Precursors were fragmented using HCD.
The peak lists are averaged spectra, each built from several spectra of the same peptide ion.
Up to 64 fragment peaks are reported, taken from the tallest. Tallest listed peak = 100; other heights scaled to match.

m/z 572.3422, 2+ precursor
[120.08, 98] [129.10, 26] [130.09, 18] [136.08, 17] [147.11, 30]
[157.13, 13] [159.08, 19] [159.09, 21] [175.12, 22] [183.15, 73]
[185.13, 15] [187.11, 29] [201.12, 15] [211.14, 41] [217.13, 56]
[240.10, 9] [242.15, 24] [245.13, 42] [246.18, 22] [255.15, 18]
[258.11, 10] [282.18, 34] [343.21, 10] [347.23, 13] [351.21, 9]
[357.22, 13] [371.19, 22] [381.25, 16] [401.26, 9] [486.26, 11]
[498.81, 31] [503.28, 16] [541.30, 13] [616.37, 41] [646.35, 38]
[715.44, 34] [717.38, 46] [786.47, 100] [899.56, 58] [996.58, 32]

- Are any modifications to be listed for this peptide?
  No modifications to list.

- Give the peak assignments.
  y1 +K: 147.11
y2 +V: 246.18
y4 +QE: 503.28
y5 +L: 616.37
y6 +V: 715.44
y7 +A: 786.47
y8 +L: 899.56
y9 2+ +P: 498.81
b2 +FP: 245.13
y1-H2O: 129.10
y1-NH3: 130.09
y3-H2O: 357.22
y4-NH3: 486.26
a2: 217.13
internal LA-CO: 157.13
internal PL-CO: 183.15
internal LA: 185.13
internal PL: 211.14
internal QE-H2O: 240.10
internal LQ: 242.15
internal QE: 258.11
internal PLA: 282.18
internal LQE: 371.19
internal PLAV: 381.25
F immonium: 120.08

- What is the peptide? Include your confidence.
  FPLAVLQEVK (99%)